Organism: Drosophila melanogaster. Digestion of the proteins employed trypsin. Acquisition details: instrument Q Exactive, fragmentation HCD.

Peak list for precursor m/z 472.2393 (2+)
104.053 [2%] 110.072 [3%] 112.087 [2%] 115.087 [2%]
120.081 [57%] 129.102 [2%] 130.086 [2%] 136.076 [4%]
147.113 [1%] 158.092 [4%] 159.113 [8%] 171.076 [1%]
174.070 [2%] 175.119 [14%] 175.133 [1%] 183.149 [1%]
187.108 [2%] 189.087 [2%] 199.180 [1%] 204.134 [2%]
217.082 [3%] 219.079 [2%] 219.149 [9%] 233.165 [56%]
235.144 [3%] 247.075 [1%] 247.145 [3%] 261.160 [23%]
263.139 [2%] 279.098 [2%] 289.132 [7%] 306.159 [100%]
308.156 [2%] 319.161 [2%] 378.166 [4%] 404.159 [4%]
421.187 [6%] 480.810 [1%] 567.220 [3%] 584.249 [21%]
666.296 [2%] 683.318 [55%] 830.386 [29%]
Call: IFVYDMR
Confidence: secure, 99%
Modifications: none
Chemical formula: C44H66N10O11S
Theoretical neutral mass: 942.4633 Da
Precursor mass error: +0.8 ppm
Matched intensity: 91%
Bonds covered: 6 of 6
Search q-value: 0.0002
Residues the ladder does not order: none
Ion assignments:
mz,ion
306.159,y(2)
120.081,immonium F
233.165,a(2)
683.318,y(5)
830.386,y(6)
261.160,b(2)
584.249,y(4)
175.119,y(1)
219.149,internal-FV-CO
289.132,y(2)-NH3
421.187,y(3)
158.092,y(1)-NH3
136.076,immonium Y
378.166,internal-VYD
404.159,y(3)-NH3
567.220,y(4)-NH3
247.145,internal-FV
235.144,internal-VY-CO
104.053,immonium M
279.098,internal-YD
666.296,y(5)-NH3
112.087,immonium R-NH3
219.079,internal-DM-CO
263.139,internal-VY
247.075,internal-DM